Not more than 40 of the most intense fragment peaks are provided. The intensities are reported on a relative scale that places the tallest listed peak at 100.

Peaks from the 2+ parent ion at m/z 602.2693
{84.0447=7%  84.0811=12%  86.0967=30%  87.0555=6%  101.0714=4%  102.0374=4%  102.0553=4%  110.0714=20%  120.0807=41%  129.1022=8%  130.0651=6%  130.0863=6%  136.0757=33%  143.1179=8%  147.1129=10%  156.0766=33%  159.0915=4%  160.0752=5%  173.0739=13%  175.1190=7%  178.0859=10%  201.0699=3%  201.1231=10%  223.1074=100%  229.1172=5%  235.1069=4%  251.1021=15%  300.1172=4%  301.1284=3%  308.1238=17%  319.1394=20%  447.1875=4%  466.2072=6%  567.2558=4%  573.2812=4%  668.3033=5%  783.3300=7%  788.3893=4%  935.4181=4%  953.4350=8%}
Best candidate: SYGLDTTFYH
Est. probability: 99%
PTMs: none
Monoisotopic mass: 1202.5244 Da
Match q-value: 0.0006
Protein: Apolipophorins (apolpp, Q9V496)
Protein positions: 1857-1866
Organism: Drosophila melanogaster
Observed mass: 1202.524 Da
Peptide ends: one end was not made by the enzyme
Order not shown by the fragments: S1-Y2
Identified fragments:
{84.0447=7% [?]  84.0811=12% [?]  86.0967=30% [immonium L/I]  87.0555=6% [?]  101.0714=4% [?]  102.0374=4% [?]  102.0553=4% [?]  110.0714=20% [immonium H]  120.0807=41% [immonium F]  129.1022=8% [?]  130.0651=6% [?]  130.0863=6% [?]  136.0757=33% [immonium Y]  143.1179=8% [?]  147.1129=10% [?]  156.0766=33% [y1]  159.0915=4% [?]  160.0752=5% [?]  173.0739=13% [?]  175.1190=7% [?]  178.0859=10% [?]  201.0699=3% [?]  201.1231=10% [LD-CO internal]  223.1074=100% [a2]  229.1172=5% [LD internal]  235.1069=4% [?]  251.1021=15% [b2]  300.1172=4% [?]  301.1284=3% [y2-H2O]  308.1238=17% [b3]  319.1394=20% [y2]  447.1875=4% [?]  466.2072=6% [y3]  567.2558=4% [y4]  573.2812=4% [?]  668.3033=5% [y5]  783.3300=7% [y6]  788.3893=4% [?]  935.4181=4% [y8-H2O]  953.4350=8% [y8]}

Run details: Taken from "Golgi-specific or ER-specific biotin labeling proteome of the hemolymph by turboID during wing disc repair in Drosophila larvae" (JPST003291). The specimen is from Drosophila melanogaster. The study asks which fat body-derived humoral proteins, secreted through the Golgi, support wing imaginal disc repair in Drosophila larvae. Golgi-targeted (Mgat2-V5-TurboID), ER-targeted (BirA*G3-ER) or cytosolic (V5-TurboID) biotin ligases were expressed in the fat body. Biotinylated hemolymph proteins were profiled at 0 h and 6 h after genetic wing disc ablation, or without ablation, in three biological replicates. Sample details: material: larval hemolymph; genotype: fat body Mgat2-V5-TurboID (Golgi-targeted); treatment: wing disc ablation. The protein sample was treated with trypsin for digestion. Setup: Q Exactive, HCD.